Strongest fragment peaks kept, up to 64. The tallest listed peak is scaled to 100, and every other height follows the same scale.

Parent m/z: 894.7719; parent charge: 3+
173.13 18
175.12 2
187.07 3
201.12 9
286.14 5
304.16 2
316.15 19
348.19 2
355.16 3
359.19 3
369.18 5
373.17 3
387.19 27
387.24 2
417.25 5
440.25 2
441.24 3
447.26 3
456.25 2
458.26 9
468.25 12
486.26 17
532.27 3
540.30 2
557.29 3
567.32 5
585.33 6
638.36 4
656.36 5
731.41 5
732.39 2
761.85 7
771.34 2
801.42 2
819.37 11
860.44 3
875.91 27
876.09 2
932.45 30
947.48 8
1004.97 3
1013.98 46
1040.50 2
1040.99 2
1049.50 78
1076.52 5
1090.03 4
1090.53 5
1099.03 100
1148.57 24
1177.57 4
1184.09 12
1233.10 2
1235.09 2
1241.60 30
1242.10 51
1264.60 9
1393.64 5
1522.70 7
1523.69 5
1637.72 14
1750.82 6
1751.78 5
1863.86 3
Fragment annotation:
y19^2+	1099.03
y18^2+	1049.50
y22^2+ M+1	1242.10
y17^2+	1013.98
y16^2+	932.45
y22^2+	1241.60
y15^2+	875.91
b4	387.19
y20^2+	1148.57
b3	316.15
a2	173.13
b5	486.26
y14	1637.72
b5-H2O	468.25
y21^2+	1184.09
y14^2+	819.37
b2	201.12
a5	458.26
y11	1264.60
y8	947.48
y13^2+	761.85
y13	1522.70
y15	1750.82
b6	585.33
b4-H2O	369.18
int(DAV)	286.14
y12	1393.64
b7	656.36
y19-H2O^2+ M+1	1090.53
y6	731.41
y3	417.25
b6-H2O	567.32
y9	1076.52
y10	1177.57
b7-H2O	638.36
y19-H2O^2+	1090.03
y4	532.27
y17-H2O^2+	1004.97
int(DA)	187.07
y7	860.44
a4	359.19
int(VAYL)	447.26
y22-NH3^2+	1233.10
y18-NH3^2+	1040.99
int(AYL)	348.19
y18-H2O^2+	1040.50
y2	304.16
b8-H2O	801.42
y1	175.12
Suggested sequence: SLDAVVAYLIDEESTESEAKDLER
Probability: 99%
Runners-up: none found
Modified residues: none
Precursor mass error: +0.7 ppm
Explained intensity: 94%
Cleavages seen: 21 of 23
Protein match: Type I restriction enzyme EcoKI subunit R (FEAC_19760, A0A0D8FT05)
Position in protein: 783-806
Protein's organism: Ferrimicrobium acidiphilum

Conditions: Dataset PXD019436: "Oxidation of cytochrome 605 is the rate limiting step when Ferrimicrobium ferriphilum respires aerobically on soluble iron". Taxon: Ferrimicrobium acidiphilum DSM 19497. Digestion of the proteins employed trypsin. Which instrument and fragmentation? Orbitrap Fusion and HCD.